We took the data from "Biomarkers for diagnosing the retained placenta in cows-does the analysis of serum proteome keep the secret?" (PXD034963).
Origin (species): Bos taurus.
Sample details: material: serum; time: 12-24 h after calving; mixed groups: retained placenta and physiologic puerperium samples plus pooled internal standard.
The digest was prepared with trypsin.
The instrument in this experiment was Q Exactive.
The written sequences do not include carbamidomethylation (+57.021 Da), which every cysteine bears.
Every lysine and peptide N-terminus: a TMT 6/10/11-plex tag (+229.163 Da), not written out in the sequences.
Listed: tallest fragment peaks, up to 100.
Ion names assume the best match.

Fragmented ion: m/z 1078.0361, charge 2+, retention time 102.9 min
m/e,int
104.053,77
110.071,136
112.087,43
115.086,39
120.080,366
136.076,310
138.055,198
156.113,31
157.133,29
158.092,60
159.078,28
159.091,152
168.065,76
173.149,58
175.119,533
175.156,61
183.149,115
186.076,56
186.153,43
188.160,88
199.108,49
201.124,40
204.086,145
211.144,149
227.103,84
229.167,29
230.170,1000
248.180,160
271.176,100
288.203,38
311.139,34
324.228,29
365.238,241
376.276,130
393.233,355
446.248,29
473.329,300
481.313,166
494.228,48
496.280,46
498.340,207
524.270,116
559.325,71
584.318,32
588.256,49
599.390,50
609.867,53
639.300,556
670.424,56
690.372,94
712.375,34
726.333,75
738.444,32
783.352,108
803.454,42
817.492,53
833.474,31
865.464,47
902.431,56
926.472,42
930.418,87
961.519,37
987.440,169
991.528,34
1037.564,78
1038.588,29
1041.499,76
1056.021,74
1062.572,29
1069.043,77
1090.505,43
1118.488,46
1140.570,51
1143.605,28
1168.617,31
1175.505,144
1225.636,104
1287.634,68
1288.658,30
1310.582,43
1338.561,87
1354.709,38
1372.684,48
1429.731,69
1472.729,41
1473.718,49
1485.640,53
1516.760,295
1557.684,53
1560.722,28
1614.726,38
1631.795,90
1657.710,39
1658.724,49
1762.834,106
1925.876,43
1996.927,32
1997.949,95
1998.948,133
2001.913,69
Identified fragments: 175.12 -> y1 +R; 288.20 -> y2 +I; 498.34 -> y4 +PL; 599.39 -> y5 +T; 670.42 -> y6 +A; 817.49 -> y7 +F; 1037.56 -> y9 +GY; 1168.62 -> y10 +M; 1225.64 -> y11 +G; 1429.73 -> y13 +GF; 1516.76 -> y14 +S; 1631.80 -> y15 +D; 1762.83 -> y16 +M; 393.23 -> b1 +Y; 524.27 -> b2 +M; 639.30 -> b3 +D; 726.33 -> b4 +S; 783.35 -> b5 +G; 930.42 -> b6 +F; 987.44 -> b7 +G; 1118.49 -> b8 +M; 1175.51 -> b9 +G; 1338.56 -> b10 +Y; 1485.64 -> b11 +F; 1657.71 -> b13 +AT; 158.09 -> y1-NH3; 271.18 -> y2-NH3; 481.31 -> y4-NH3; 1354.71 -> y12-H2O; 365.24 -> a1; 496.28 -> a2; 902.43 -> a6; 1310.58 -> a10; 183.15 -> internal PL-CO; 199.11 -> internal TP; 211.14 -> internal PL; 311.14 -> internal YF; 324.23 -> internal PLI; 104.05 -> imm(M); 112.09 -> imm(R-NH3); 120.08 -> imm(F); 136.08 -> imm(Y); 230.17 -> cleaved tag; 1658.72 -> b13 13C
Ranking:
* YMDSGFGMGYFATPLIR (0.99)
Formula: C97[13C]4H148N21[15N]O26S2; Monoisotopic mass: 2154.0481 Da; Matched intensity: 64%; Backbone bonds with an ion: 15 of 16; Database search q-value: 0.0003; Order taken from the database: P14-L15